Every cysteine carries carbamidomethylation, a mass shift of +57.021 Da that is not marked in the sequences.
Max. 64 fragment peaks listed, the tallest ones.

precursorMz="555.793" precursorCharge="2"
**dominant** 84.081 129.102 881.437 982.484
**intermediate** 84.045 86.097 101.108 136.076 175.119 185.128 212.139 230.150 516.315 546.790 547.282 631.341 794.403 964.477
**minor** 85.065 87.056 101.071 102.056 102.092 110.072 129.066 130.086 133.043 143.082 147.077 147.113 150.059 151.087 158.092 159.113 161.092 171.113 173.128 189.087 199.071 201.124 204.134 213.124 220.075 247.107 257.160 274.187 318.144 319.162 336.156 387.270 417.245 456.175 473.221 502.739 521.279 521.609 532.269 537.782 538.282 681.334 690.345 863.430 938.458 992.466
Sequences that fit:
* KTSYDEIVR [99%]
Mods: none; Molecular formula: C48H79N13O17; Calculated mass: 1109.5717 Da; Cleavages seen: 8 of 8; Source protein: Delta giardin (GL50803_0086676, A0A644FAT1); Protein positions: 228-236
Marked peaks: 84.045 imm. E-H2O; 84.081 imm. K-NH3; 86.097 imm. L/I; 101.108 a(1); 102.056 imm. E; 136.076 imm. Y; 158.092 y(1)-NH3; 161.092 int(TS-CO); 175.119 y(1); 189.087 int(TS); 212.139 b(2)-H2O; 213.124 b(2)-NH3; 230.150 b(2); 257.160 y(2)-NH3; 274.187 y(2); 387.270 y(3); 516.315 y(4); 546.790 prec-H2O²⁺; 547.282 prec-NH3²⁺; 631.341 y(5); 794.403 y(6); 863.430 y(7)-H2O; 881.437 y(7); 964.477 y(8)-H2O; 982.484 y(8)

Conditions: The sample derives from Giardia lamblia ATCC 50803. Experimental condition: material: trophozoite cells; medium: TYI-S-33; strain: WB-C6; genotype: parental, metronidazole sensitive. The proteins had been digested by trypsin. Mass spectrometer: Q Exactive Plus. Fragmentation method: HCD.